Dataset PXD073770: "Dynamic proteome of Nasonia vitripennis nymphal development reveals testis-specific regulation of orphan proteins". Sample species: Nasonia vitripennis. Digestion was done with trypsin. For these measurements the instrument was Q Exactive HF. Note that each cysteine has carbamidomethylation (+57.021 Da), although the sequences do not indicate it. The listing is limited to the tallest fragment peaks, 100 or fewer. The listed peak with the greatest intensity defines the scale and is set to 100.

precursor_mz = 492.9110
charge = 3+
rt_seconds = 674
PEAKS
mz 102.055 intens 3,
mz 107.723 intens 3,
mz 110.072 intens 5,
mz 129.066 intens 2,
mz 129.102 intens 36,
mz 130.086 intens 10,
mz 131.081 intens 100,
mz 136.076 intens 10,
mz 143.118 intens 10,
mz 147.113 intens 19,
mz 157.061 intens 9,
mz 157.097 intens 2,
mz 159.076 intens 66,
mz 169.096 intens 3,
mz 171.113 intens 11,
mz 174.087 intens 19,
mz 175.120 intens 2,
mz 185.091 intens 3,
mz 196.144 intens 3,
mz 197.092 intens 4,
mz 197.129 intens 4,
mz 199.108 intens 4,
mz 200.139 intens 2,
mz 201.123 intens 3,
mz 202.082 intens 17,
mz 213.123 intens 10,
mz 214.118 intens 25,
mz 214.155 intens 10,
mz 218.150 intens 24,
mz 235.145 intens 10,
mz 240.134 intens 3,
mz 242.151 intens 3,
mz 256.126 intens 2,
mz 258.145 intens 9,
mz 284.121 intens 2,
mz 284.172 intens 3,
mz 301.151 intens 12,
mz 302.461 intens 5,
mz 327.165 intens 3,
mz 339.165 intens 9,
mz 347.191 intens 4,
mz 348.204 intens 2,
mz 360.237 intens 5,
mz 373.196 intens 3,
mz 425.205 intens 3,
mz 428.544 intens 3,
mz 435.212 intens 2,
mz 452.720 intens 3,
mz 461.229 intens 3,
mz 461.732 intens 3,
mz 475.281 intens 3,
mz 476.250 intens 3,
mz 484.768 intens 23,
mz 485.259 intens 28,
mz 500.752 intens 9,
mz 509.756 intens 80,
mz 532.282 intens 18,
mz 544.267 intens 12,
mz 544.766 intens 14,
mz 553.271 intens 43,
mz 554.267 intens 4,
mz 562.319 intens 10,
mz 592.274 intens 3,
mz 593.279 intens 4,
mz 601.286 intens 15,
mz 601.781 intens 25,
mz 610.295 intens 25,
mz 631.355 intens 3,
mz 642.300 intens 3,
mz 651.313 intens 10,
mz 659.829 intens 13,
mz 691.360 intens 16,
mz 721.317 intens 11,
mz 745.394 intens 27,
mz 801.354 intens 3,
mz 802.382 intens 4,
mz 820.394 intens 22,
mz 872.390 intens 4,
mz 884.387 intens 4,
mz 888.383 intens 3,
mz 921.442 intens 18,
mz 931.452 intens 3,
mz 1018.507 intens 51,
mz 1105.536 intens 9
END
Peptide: SAVNSPTEESKEAK 99%
Modifications: none
Formula: C60H101N17O26
Error: +0.5 ppm
Matched intensity: 74%
Bond coverage: 12 of 13
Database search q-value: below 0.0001
Protein's organism: Nasonia vitripennis
Order not shown by the fragments: S1-A2
Annotated peaks: 102.055 = imm(E) | 129.102 = y1-H2O | 130.086 = y1-NH3 | 131.081 = a2 | 143.118 = internal AV-CO | 147.113 = y1 | 157.097 = internal SP-CO | 159.076 = b2 | 171.113 = internal AV | 174.087 = internal NS-CO | 185.091 = internal SP | 199.108 = internal PT | 200.139 = y2-H2O | 201.123 = y2-NH3 | 202.082 = internal NS | 214.118 = internal VN | 218.150 = y2 | 240.134 = b3-H2O | 258.145 = b3 | 301.151 = internal VNS | 347.191 = y3 | 452.720 = y8-NH3 2+ | 461.229 = y8 2+ | 461.732 = y8 2+ isotope | 475.281 = y4 | 500.752 = y9-H2O 2+ | 509.756 = y9 2+ | 544.267 = y10-H2O 2+ | 544.766 = y10-NH3 2+ | 553.271 = y10 2+ | 562.319 = y5 | 601.286 = y11-H2O 2+ | 601.781 = y11-NH3 2+ | 610.295 = y11 2+ | 651.313 = y12-NH3 2+ | 659.829 = y12 2+ | 691.360 = y6 | 802.382 = y7-H2O | 820.394 = y7 | 921.442 = y8 | 1018.507 = y9 | 1105.536 = y10